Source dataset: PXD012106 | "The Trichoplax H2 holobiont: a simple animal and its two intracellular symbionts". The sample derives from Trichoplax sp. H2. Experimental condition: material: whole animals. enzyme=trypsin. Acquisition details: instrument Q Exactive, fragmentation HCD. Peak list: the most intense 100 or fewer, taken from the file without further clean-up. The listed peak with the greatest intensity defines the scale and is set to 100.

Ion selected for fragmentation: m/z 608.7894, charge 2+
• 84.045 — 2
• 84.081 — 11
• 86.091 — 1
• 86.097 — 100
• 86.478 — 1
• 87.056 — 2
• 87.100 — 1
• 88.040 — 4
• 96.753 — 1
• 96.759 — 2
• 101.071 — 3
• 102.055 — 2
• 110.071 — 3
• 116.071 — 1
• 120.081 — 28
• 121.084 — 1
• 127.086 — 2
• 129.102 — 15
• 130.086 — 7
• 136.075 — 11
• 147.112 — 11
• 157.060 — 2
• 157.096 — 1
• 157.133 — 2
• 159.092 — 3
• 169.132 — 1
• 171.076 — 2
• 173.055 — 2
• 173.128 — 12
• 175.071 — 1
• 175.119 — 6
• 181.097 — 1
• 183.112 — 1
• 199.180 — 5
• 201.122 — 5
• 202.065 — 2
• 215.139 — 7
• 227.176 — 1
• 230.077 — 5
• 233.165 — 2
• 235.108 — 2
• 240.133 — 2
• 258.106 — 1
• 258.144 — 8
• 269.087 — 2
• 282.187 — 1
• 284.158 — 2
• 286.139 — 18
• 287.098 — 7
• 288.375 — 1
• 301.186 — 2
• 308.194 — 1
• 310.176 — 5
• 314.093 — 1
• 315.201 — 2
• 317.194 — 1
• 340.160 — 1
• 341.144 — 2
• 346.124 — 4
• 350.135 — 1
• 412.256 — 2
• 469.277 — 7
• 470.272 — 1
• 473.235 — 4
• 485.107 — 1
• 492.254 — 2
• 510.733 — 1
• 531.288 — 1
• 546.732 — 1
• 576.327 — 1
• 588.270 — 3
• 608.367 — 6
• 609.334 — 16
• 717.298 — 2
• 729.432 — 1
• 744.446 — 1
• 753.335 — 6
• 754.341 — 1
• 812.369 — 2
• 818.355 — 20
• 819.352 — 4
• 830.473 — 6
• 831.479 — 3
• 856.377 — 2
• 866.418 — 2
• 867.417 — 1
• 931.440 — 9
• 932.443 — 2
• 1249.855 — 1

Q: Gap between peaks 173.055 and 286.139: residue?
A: Subtraction gives 113.084, which matches the residue mass of leucine or isoleucine (L/I) (113.084).

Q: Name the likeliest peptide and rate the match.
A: DGLITEDYYK
How sure: confident

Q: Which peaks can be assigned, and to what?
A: 147.112 -> y1, 310.176 -> y2, 473.235 -> y3, 588.270 -> y4, 818.355 -> y6, 931.440 -> y7, 173.055 -> b2, 286.139 -> b3, 129.102 -> y1-H2O, 130.086 -> y1-NH3, 88.040 -> a1, 258.144 -> a3, 199.180 -> LI-CO internal, 215.139 -> IT internal, 227.176 -> LI internal, 346.124 -> TED internal, 84.045 -> Imm-E-H2O, 84.081 -> Imm-K-NH3, 86.097 -> Imm-L/I, 102.055 -> Imm-E, 136.075 -> Imm-Y, 87.100 -> Imm-L/I isotope, 819.352 -> y6 isotope, 932.443 -> y7 isotope
Likely co-fragmented peptide: DNGVTFIGPPAK (2+), giving 230.077 -> b2, 287.098 -> b3, 315.201 -> y3, 412.256 -> y4, 469.277 -> y5, 729.432 -> y7, 830.473 -> y8